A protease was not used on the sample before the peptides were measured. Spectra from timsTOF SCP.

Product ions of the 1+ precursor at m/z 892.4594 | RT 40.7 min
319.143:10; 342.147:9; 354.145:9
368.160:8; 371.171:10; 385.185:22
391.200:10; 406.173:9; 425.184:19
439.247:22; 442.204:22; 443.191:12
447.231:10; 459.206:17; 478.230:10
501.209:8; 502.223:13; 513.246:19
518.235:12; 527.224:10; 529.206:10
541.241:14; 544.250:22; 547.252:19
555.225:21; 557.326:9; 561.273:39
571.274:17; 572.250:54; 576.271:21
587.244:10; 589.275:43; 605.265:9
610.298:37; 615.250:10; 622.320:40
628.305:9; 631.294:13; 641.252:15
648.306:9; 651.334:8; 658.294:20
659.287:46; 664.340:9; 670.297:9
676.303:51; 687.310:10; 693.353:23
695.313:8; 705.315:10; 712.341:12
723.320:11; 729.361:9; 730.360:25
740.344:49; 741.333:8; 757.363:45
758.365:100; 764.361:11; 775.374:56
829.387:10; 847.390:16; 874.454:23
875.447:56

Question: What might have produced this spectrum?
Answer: AQANGFSVV (prob. 99%)

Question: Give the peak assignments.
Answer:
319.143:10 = int NGF; 342.147:9 = n/a; 354.145:9 = n/a
368.160:8 = b4-NH3; 371.171:10 = int QANG; 385.185:22 = b4
391.200:10 = int GFSV; 406.173:9 = int NGFS; 425.184:19 = b5-NH3
439.247:22 = n/a; 442.204:22 = b5; 443.191:12 = n/a
447.231:10 = n/a; 459.206:17 = n/a; 478.230:10 = n/a
501.209:8 = n/a; 502.223:13 = n/a; 513.246:19 = n/a
518.235:12 = n/a; 527.224:10 = n/a; 529.206:10 = n/a
541.241:14 = n/a; 544.250:22 = n/a; 547.252:19 = n/a
555.225:21 = n/a; 557.326:9 = n/a; 561.273:39 = a6
571.274:17 = n/a; 572.250:54 = b6-NH3; 576.271:21 = n/a
587.244:10 = n/a; 589.275:43 = b6; 605.265:9 = n/a
610.298:37 = n/a; 615.250:10 = n/a; 622.320:40 = y6
628.305:9 = n/a; 631.294:13 = n/a; 641.252:15 = n/a
648.306:9 = a7; 651.334:8 = n/a; 658.294:20 = b7-H2O
659.287:46 = b7-NH3; 664.340:9 = n/a; 670.297:9 = n/a
676.303:51 = b7; 687.310:10 = n/a; 693.353:23 = y7
695.313:8 = n/a; 705.315:10 = n/a; 712.341:12 = n/a
723.320:11 = n/a; 729.361:9 = n/a; 730.360:25 = n/a
740.344:49 = n/a; 741.333:8 = n/a; 757.363:45 = b8-H2O
758.365:100 = n/a; 764.361:11 = n/a; 775.374:56 = b8
829.387:10 = n/a; 847.390:16 = n/a; 874.454:23 = precursor-H2O
875.447:56 = n/a

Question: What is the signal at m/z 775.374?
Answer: The signal at m/z 775.374 corresponds to b8, namely the first 8 residues (AQANGFSV), charge 1+.

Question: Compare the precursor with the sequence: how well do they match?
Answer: m/z (calc) = 892.4523; error = +7.9 ppm.

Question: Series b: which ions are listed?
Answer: b4, b5, b6, b7 and b8.